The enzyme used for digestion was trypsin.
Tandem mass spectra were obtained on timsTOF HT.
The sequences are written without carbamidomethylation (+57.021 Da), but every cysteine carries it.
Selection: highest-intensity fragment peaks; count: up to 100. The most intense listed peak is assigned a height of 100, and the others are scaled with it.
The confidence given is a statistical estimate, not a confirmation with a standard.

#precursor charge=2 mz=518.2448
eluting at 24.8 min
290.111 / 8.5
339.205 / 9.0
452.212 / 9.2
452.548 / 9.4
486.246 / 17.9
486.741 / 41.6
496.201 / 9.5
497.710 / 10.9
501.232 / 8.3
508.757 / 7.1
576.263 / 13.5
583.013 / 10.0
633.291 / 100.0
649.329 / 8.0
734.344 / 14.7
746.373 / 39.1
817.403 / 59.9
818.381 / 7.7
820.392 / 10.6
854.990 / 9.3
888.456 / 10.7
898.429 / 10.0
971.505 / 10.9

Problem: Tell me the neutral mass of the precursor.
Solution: Using (m/z − 1.00728) × 2, the mass is 1034.475 Da.

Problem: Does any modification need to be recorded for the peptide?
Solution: Yes, the peptide bears oxidation on M1.

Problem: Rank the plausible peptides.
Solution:
#1 M(+15.99)AAIGDENAK, 99%

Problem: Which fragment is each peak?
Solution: 290.111 b3, 339.205 b4-CH4SO, 486.246 precursor-CH4SO^2, 576.263 y5, 633.291 y6, 746.373 y7, 817.403 y8, 888.456 y9

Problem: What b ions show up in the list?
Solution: b3.

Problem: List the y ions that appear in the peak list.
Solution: y5, y6, y7, y8 and y9.